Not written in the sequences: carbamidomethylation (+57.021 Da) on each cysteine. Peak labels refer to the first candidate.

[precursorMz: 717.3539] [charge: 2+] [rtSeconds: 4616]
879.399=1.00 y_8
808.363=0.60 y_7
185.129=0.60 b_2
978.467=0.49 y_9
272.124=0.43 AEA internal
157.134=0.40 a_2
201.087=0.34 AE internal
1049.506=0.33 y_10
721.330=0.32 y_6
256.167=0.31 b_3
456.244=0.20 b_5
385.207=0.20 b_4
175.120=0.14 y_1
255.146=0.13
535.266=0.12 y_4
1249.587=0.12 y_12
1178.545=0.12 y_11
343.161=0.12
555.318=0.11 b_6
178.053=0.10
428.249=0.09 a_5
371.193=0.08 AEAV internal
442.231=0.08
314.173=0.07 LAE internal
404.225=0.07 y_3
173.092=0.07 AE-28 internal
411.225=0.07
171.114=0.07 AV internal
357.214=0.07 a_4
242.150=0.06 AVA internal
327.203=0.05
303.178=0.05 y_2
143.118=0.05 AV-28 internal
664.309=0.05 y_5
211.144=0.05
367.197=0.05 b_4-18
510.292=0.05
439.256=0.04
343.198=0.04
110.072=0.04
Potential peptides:
- ALAEAVASGEMTQR (very strong, 99%)
Modifications: none
Theoretical neutral mass: 1432.6980 Da
Precursor error: -3.3 ppm
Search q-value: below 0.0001
Taxon: Leishmania tarentolae
Residues whose order the peaks leave open: A1-L2

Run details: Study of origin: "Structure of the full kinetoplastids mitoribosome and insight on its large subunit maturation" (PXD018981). The study's record names Leishmania tarentolae and Trypanosoma cruzi cruzi. The digestion used trypsin. Source instrument: Q Exactive.